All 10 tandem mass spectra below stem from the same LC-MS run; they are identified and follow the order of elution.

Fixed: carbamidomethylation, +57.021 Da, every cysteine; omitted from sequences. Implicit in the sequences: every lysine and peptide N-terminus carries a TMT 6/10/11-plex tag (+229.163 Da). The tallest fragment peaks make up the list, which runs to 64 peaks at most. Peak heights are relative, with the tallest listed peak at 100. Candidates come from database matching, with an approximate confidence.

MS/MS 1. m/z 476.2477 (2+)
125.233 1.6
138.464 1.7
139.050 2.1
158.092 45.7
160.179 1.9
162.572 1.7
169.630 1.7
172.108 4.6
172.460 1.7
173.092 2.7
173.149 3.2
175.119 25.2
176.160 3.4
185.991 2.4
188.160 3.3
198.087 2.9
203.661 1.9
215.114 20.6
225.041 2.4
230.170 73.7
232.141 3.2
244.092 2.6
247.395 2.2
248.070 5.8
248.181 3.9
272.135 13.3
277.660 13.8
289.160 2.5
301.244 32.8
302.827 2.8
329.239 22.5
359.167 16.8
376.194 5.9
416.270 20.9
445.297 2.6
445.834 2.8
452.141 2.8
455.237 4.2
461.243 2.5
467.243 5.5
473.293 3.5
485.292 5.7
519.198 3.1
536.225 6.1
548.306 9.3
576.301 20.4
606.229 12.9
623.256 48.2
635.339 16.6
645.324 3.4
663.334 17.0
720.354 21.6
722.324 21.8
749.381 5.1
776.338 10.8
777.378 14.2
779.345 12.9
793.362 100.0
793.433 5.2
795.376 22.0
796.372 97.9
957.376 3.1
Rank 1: VSCSGGR
Conf.: confident, 99%
Close rivals: none
Peak annotations: y_1-NH3 at 158.092, y_1 at 175.119, y_2-NH3 at 215.114, tag ion at 230.170, y_2 at 232.141, int(SC) at 248.070, y_3-NH3 at 272.135, y_3 at 289.160, a_1 at 301.244, b_1 at 329.239, y_4-NH3 at 359.167, y_4 at 376.194, b_2 at 416.270, p-H2O++ at 467.243, y_5-NH3 at 519.198, y_5 at 536.225, a_3 at 548.306, b_3 at 576.301, y_6-NH3 at 606.229, y_6 at 623.256, a_4 at 635.339, b_4-H2O at 645.324, b_4 at 663.334, b_5 at 720.354, a_6 at 749.381, b_6 at 777.378

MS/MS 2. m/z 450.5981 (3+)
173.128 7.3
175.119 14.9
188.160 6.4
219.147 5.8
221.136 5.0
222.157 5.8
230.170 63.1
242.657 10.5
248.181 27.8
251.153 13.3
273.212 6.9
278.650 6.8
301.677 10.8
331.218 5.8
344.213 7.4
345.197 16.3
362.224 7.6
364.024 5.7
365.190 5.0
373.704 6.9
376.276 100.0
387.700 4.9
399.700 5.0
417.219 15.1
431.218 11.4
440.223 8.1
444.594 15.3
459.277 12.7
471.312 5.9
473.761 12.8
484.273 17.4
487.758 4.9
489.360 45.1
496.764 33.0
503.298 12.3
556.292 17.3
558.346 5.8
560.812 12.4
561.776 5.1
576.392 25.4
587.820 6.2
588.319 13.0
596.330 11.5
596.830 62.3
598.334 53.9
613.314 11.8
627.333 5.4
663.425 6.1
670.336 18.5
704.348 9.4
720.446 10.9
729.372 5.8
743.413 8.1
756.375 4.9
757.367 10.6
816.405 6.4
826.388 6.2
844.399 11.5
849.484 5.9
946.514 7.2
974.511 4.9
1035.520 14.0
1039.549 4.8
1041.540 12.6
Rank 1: DREGSSLK
Conf.: confident, 99%
Close rivals: none
Peak annotations: tag ion at 230.170, b_2++ at 251.153, b_1 at 345.197, y_1 at 376.276, b_5++ at 387.700, b_6++ at 431.218, p-H2O+++ at 444.594, b_2-NH3 at 484.273, b_7++ at 487.758, y_2 at 489.360, y_7++ at 503.298, y_3 at 576.392, b_3-NH3 at 613.314, y_4 at 663.425, b_4-NH3 at 670.336, y_5 at 720.446, b_5-NH3 at 757.367, b_6-NH3 at 844.399, y_6 at 849.484, a_7 at 946.514, b_7 at 974.511

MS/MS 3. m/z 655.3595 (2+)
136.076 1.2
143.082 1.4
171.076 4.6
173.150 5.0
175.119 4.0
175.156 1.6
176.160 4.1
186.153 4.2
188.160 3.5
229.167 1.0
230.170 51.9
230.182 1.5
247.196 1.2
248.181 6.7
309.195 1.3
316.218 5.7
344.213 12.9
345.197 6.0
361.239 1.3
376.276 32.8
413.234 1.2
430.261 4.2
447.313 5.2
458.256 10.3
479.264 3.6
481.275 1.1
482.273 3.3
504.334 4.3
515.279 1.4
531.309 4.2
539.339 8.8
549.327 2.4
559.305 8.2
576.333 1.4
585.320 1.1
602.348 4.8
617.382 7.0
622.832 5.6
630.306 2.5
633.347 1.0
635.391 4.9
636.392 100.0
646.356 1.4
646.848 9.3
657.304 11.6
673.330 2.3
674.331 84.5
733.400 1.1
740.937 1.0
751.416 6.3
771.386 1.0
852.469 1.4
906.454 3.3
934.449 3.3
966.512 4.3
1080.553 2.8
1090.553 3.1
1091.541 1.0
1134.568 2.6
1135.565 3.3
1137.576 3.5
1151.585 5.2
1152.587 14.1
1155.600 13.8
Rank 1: NNTDPYK
Conf.: confident, 99%
Close rivals: none
Peak annotations: Y immonium at 136.076, tag ion at 230.170, a_1 at 316.218, b_1 at 344.213, y_1 at 376.276, a_2 at 430.261, b_2 at 458.256, a_3 at 531.309, y_2 at 539.339, b_3 at 559.305, y_3 at 636.392, p-H2O++ at 646.356, p-NH3++ at 646.848, b_4-NH3 at 657.304, b_4 at 674.331, y_4 at 751.416, b_5 at 771.386, y_5 at 852.469, a_6 at 906.454, b_6 at 934.449, y_6 at 966.512

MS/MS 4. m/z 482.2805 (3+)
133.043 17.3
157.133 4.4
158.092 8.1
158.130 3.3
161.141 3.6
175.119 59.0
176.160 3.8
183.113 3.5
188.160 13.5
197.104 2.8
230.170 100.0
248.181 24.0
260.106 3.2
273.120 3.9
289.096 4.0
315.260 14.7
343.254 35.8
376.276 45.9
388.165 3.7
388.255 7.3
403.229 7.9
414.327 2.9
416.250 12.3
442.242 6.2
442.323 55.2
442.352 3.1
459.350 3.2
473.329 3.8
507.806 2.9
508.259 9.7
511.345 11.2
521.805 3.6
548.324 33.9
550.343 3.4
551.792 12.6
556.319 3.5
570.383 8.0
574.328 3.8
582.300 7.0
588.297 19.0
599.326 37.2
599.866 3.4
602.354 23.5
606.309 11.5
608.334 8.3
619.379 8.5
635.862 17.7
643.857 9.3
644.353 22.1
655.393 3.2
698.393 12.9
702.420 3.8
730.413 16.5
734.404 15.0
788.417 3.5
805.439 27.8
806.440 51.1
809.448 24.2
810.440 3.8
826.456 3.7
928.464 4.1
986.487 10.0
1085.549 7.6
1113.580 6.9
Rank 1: IVCQVGRLDR
Conf.: confident, 99%
Close rivals: none
Peak annotations: C(cam) immonium at 133.043, y_1-NH3 at 158.092, y_1 at 175.119, tag ion at 230.170, y_2-NH3 at 273.120, a_1 at 315.260, b_1 at 343.254, int(VCQ) at 388.165, y_3 at 403.229, a_2 at 414.327, int(GRLD) at 442.242, b_2 at 442.323, b_7++ at 521.805, y_9++ at 551.792, y_5-NH3 at 599.326, b_3 at 602.354, b_9++ at 635.862, y_6-NH3 at 698.393, a_4 at 702.420, b_4 at 730.413, y_7-NH3 at 826.456, y_8-NH3 at 986.487, y_9-NH3 at 1085.549

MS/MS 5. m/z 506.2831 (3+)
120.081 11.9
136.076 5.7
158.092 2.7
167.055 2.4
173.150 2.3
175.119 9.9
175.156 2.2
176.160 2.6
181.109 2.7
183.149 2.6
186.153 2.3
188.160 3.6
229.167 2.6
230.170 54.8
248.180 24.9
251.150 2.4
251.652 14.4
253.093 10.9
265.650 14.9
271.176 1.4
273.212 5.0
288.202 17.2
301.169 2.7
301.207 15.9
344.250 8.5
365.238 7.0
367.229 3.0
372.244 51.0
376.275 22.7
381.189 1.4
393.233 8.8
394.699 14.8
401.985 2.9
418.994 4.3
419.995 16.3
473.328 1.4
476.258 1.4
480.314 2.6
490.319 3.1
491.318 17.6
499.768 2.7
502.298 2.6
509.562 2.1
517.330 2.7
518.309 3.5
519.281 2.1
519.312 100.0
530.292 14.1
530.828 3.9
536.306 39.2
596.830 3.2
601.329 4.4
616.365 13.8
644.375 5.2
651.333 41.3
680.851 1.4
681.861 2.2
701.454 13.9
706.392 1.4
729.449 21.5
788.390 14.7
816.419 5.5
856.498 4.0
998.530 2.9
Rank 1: AAFPLHDCK
Conf.: confident, 99%
Close rivals: none
Peak annotations: F immonium at 120.081, tag ion at 230.170, int(LH) at 251.150, int(HD) at 253.093, a_1 at 273.212, b_1 at 301.207, a_2 at 344.250, b_2 at 372.244, y_1 at 376.275, y_4++ at 394.699, a_3 at 491.318, y_6++ at 499.768, y_2-NH3 at 519.281, b_3 at 519.312, y_2 at 536.306, b_4 at 616.365, y_3 at 651.333, a_5 at 701.454, b_5 at 729.449, y_4 at 788.390, y_6 at 998.530

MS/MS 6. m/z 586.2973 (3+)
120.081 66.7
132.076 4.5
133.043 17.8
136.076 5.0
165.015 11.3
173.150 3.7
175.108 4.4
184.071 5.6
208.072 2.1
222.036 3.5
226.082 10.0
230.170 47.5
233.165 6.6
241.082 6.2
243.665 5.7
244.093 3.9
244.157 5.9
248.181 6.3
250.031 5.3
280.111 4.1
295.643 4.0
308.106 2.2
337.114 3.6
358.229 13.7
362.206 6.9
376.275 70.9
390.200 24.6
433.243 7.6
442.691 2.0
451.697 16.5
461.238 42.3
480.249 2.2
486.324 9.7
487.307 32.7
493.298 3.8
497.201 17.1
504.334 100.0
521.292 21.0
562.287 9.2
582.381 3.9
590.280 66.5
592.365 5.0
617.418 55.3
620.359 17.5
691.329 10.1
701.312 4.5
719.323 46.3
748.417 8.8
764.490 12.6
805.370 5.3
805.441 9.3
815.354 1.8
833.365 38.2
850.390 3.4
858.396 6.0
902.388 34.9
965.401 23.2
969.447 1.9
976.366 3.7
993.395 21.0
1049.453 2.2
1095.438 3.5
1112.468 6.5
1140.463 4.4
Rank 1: CAEENCFIQK
Conf.: confident, 99%
Close rivals: none
Peak annotations: F immonium at 120.081, C(cam) immonium at 133.043, int(EN-H2O) at 226.082, tag ion at 230.170, int(EN) at 244.093, y_2-NH3++ at 244.157, int(CF-CO) at 280.111, int(CF) at 308.106, a_1 at 362.206, y_1 at 376.275, b_1 at 390.200, a_2 at 433.243, b_2 at 461.238, y_2-H2O at 486.324, y_2-NH3 at 487.307, y_2 at 504.334, a_3 at 562.287, b_3 at 590.280, y_3 at 617.418, a_4 at 691.329, b_4-H2O at 701.312, b_4 at 719.323, y_4 at 764.490, a_5 at 805.370, b_5-H2O at 815.354, b_5 at 833.365, a_6 at 965.401, b_6-NH3 at 976.366, b_6 at 993.395, a_7 at 1112.468, b_7 at 1140.463

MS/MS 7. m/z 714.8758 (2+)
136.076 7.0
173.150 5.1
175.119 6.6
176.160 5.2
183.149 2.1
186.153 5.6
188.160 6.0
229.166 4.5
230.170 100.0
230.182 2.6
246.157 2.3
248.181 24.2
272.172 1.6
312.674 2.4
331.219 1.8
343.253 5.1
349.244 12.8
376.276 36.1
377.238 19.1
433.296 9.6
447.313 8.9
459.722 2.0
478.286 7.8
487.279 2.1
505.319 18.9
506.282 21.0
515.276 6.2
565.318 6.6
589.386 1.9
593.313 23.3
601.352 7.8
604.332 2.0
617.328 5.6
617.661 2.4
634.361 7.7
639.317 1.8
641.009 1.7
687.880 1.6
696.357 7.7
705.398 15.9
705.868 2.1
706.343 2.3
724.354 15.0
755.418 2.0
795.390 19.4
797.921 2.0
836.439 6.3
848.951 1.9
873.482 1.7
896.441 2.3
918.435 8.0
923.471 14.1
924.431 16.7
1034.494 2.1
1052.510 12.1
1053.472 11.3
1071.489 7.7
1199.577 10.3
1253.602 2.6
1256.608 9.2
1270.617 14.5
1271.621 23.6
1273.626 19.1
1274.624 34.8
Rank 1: FESMAEEK
Conf.: confident, 99%
Close rivals: none
Peak annotations: tag ion at 230.170, a_1 at 349.244, y_1 at 376.276, b_1 at 377.238, a_2 at 478.286, y_2 at 505.319, b_2 at 506.282, a_3 at 565.318, b_3 at 593.313, y_3 at 634.361, a_4 at 696.357, y_4 at 705.398, p-H2O++ at 705.868, b_4-H2O at 706.343, b_4 at 724.354, b_5 at 795.390, y_5 at 836.439, a_6 at 896.441, y_6 at 923.471, b_6 at 924.431, y_7-H2O at 1034.494, y_7 at 1052.510, b_7 at 1053.472

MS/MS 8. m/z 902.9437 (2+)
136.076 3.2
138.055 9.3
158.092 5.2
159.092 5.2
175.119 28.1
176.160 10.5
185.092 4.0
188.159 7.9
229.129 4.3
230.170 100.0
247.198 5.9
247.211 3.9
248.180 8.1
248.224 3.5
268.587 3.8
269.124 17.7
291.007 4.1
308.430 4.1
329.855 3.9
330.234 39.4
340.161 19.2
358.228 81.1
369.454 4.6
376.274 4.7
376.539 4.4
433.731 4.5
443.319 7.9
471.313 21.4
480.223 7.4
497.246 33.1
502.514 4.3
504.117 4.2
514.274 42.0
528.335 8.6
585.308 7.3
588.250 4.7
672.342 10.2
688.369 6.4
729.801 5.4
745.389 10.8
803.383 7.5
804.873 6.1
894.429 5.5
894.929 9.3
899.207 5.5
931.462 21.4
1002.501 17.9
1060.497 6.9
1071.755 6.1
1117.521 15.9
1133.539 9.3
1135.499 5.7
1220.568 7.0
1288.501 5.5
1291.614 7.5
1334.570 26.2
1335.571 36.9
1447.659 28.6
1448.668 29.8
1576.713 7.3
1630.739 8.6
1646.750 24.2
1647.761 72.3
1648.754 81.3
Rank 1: QLGCGWAMSAPGNAR
Conf.: confident, 99%
Close rivals: none
Peak annotations: y_1-NH3 at 158.092, W immonium at 159.092, y_1 at 175.119, y_2-NH3 at 229.129, tag ion at 230.170, int(PGN) at 269.124, a_1 at 330.234, int(APGN) at 340.161, b_1 at 358.228, a_2 at 443.319, b_2 at 471.313, y_5-NH3 at 497.246, y_5 at 514.274, b_3 at 528.335, y_6 at 585.308, y_7 at 672.342, b_4 at 688.369, b_5 at 745.389, y_8 at 803.383, p-NH3++ at 894.429, p-NH3++ 13C at 894.929, b_6 at 931.462, b_7 at 1002.501, y_10 at 1060.497, y_11 at 1117.521, b_8 at 1133.539, b_9 at 1220.568, b_10 at 1291.614, y_13 at 1334.570, y_13 13C at 1335.571, y_14 at 1447.659, y_14 13C at 1448.668

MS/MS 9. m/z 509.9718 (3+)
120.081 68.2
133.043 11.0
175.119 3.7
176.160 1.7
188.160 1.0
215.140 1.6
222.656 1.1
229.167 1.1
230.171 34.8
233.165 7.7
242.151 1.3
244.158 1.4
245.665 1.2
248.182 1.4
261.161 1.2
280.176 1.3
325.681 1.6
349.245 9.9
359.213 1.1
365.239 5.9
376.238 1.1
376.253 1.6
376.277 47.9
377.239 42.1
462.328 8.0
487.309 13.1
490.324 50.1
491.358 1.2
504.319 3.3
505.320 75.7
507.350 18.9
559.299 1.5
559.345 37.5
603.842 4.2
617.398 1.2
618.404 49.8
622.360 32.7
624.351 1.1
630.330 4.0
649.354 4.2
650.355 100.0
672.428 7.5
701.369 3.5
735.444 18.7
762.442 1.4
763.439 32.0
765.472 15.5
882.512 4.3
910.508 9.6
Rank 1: FLCIFLEK
Conf.: confident, 99%
Close rivals: none
Peak annotations: F immonium at 120.081, C(cam) immonium at 133.043, tag ion at 230.171, int(IF-CO) at 233.165, y_2-H2O++ at 244.158, int(IF) at 261.161, a_1 at 349.245, y_1 at 376.277, b_1 at 377.239, a_2 at 462.328, y_2-H2O at 487.309, b_2 at 490.324, y_2 at 505.320, y_3 at 618.404, a_3 at 622.360, b_3 at 650.355, a_4 at 735.444, b_4 at 763.439, y_4 at 765.472, a_5 at 882.512, b_5 at 910.508

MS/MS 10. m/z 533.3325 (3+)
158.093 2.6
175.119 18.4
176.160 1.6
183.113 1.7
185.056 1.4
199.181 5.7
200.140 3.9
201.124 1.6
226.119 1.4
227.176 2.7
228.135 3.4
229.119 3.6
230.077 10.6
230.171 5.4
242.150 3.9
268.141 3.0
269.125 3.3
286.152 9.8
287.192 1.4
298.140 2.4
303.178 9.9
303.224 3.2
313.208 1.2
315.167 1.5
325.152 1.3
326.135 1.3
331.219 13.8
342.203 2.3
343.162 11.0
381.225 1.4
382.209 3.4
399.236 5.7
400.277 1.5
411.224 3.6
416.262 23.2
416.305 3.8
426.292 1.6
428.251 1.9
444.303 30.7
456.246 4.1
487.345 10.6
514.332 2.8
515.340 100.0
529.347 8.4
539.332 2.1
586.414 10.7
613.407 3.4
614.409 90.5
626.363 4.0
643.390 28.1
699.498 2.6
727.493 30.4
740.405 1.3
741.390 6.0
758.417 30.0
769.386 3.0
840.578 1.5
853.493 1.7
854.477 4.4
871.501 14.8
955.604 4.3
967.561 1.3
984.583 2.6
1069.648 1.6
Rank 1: TLAVLLDNILQR
Conf.: confident, 99%
Close rivals: none
Peak annotations: y_1-NH3 at 158.093, y_1 at 175.119, int(LL-CO) at 199.181, int(NI-CO) at 200.140, int(LD-CO) at 201.124, int(LL) at 227.176, int(NI) at 228.135, int(LD) at 229.119, int(DN) at 230.077, tag ion at 230.171, int(LQ) at 242.150, y_2-NH3 at 286.152, y_2 at 303.178, a_1 at 303.224, b_1 at 331.219, int(LLD) at 342.203, int(LDN) at 343.162, y_3-NH3 at 399.236, y_3 at 416.262, a_2 at 416.305, b_2-H2O at 426.292, b_2 at 444.303, int(LLDN) at 456.246, a_3 at 487.345, b_3 at 515.340, y_4 at 529.347, a_4 at 586.414, b_4 at 614.409, y_5-NH3 at 626.363, y_5 at 643.390, a_5 at 699.498, b_5 at 727.493, y_6-H2O at 740.405, y_6-NH3 at 741.390, y_6 at 758.417, b_6 at 840.578, y_7-H2O at 853.493, y_7-NH3 at 854.477, y_7 at 871.501, b_7 at 955.604, y_8-NH3 at 967.561, y_8 at 984.583, b_8 at 1069.648

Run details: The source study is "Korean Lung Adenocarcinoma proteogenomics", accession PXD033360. The sample originates from Homo sapiens. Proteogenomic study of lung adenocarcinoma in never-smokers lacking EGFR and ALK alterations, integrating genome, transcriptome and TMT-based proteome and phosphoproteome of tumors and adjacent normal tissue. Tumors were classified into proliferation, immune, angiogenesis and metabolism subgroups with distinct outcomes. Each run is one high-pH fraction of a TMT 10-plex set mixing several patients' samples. Recorded for this sample: material: lung tissue; clinical group: never-smoker lung adenocarcinoma without EGFR or ALK alteration; extract: tryptic peptides, high-pH reversed-phase fraction, global proteome; fraction: 8. Proteins were subjected to digestion with trypsin. The measurements used Q Exactive as the mass spectrometer and HCD for fragmentation.